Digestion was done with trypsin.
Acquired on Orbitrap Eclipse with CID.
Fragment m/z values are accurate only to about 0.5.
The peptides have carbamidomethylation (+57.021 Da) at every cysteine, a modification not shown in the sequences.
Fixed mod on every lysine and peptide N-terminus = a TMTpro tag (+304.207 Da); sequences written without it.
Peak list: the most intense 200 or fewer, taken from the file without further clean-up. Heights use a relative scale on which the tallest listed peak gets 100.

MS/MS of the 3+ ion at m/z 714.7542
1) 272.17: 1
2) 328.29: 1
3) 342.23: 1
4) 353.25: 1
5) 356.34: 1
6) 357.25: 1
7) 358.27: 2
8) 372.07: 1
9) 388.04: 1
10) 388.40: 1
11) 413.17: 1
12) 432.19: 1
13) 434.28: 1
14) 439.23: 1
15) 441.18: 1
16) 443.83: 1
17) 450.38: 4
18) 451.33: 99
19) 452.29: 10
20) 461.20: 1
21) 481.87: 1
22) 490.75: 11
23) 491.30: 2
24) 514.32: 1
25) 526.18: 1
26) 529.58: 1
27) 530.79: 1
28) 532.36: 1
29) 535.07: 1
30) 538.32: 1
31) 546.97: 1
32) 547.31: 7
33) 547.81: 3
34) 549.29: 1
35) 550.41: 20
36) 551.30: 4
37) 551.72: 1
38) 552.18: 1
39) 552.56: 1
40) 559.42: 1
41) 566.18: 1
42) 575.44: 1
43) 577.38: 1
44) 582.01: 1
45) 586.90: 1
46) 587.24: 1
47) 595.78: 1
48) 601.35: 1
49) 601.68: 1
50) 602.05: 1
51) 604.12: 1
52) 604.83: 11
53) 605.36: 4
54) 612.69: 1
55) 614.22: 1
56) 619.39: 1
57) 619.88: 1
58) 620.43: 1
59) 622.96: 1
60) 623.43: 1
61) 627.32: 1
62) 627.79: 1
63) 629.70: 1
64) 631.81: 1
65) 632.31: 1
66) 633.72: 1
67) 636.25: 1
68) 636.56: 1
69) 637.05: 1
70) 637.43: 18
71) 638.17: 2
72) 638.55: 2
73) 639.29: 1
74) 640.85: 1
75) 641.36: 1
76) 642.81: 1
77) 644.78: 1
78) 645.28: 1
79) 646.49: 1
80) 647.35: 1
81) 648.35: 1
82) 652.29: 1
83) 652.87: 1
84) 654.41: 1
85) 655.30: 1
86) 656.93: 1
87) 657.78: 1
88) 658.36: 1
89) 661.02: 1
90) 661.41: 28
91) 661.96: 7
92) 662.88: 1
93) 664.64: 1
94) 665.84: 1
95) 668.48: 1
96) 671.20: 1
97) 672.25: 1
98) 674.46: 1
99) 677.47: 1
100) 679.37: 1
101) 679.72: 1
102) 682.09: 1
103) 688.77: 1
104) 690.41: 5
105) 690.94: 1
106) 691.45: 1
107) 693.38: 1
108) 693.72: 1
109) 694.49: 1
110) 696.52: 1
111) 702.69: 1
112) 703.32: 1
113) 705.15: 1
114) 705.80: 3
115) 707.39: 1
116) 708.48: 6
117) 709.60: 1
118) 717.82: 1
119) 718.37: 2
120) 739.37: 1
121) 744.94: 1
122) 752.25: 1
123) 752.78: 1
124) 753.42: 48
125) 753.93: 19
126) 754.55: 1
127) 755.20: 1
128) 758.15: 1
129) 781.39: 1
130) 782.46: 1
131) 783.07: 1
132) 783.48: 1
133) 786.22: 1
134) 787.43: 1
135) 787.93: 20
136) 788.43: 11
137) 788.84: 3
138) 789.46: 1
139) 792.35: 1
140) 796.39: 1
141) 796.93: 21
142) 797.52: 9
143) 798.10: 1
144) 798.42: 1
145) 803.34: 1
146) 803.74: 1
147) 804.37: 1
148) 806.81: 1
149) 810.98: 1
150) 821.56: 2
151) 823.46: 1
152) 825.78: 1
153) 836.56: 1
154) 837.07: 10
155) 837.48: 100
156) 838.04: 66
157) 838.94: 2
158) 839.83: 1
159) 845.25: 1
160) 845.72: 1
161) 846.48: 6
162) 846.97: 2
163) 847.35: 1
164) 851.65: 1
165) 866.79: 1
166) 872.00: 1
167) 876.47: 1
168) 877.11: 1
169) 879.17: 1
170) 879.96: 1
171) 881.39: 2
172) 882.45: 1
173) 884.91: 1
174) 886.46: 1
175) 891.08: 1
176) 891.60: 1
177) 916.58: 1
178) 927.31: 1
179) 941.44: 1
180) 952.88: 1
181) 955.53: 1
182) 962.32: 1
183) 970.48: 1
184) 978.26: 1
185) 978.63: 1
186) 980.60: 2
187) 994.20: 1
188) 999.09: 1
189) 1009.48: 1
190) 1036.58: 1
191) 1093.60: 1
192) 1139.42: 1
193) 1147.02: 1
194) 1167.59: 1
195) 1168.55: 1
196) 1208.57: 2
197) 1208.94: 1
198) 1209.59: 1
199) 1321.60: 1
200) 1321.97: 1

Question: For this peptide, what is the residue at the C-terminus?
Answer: K = lysine.

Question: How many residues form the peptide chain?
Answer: Number of residues: 15.

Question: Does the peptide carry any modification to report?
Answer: No reportable modification.

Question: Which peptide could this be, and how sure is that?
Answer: SGTTTEVLDLLASVK (confidence 99%)

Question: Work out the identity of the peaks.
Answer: y1 +K at 451.33, y2 +V at 550.41, y3 +S at 637.43, y4 +A at 708.48, b7 at 980.60, b7++ at 490.75, b8++ +L at 547.31, b9 +D at 1208.57, b9++ at 604.83, b10++ +L at 661.41, b11++ +L at 718.37, b12++ +A at 753.42, b14++ +SV at 846.48, y4-H2O at 690.41, b14-H2O++ at 837.48, b13-H2O++ or y12-H2O++ at 787.93, b13++ or y12++ at 796.93, y1 iso1 at 452.29, y2 iso1 at 551.30, y4 iso1 at 709.60

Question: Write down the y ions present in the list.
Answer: y1, y2, y3 and y4.

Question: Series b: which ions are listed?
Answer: b7, b8, b9, b10, b11, b12 and b14.

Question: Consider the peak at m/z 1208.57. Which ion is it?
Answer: Peak m/z 1208.57 -> b9: the first 9 residues (SGTTTEVLD), charge 1+.